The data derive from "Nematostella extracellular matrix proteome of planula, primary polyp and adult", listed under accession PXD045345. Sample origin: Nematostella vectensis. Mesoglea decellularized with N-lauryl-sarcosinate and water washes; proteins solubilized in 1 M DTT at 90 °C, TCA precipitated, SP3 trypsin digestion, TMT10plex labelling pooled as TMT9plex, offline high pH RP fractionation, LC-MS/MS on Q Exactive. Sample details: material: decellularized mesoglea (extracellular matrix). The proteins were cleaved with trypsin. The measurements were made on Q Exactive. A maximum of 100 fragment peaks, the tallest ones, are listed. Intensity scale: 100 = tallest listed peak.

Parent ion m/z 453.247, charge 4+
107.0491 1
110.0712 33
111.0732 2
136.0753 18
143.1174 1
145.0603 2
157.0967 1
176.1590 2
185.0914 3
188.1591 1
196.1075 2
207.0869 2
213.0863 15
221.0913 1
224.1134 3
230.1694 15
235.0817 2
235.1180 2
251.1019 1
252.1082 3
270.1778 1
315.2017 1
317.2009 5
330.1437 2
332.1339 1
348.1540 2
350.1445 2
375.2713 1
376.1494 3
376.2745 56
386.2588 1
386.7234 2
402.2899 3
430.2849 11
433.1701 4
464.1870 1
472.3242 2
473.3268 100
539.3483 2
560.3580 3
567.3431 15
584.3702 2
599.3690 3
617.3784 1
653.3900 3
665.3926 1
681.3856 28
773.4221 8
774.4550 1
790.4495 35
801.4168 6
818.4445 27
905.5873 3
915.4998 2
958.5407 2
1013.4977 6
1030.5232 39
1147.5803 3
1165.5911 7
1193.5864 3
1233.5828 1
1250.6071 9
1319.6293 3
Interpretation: (tmt)-SIHNHPDYGSPK(tmt) (secure, 99%)
Chemical formula: C75[13C]8H126N20[15N]2O23; Monoisotopic mass: 1808.9575 Da; Cleavages seen: 11 of 11; Protein: Peptidase S1 domain-containing protein (NEMVEDRAFT_v1g109239, A7S8Y5); Protein positions: 79-90; Protein's organism: Nematostella vectensis; Residues whose order the peaks leave open: none
Assigned peaks: 473.33 is y2 | 376.27 is y1 | 1030.52 is b7 | 790.45 is a5 | 110.07 is immonium H | 681.39 is b4 | 818.44 is b5 | 136.08 is immonium Y | 567.34 is b3 | 230.17 is intact tag | 213.09 is int. PD | 430.28 is b2 | 1250.61 is b9 | 1165.59 is a8 | 1013.50 is b7-17 | 801.42 is b5-17 | 317.20 is b1 | 433.17 is int. PDYG | 252.11 is int. HN | 185.09 is int. SP | 1193.59 is b8 | 224.11 is int. HN-28 | 653.39 is a4 | 1319.63 is b10-18 | 402.29 is a2 | 599.37 is y4-18 | 560.36 is y3 | 376.15 is int. PDY | 539.35 is a3 | 145.06 is int. GS | 111.07 is immonium H isotope | 235.12 is int. HP | 915.50 is b6 | 350.14 is int. HPD | 1233.58 is b9-17 | 157.10 is int. SP-28 | 221.09 is int. YG | 464.19 is int. NHPD | 617.38 is y4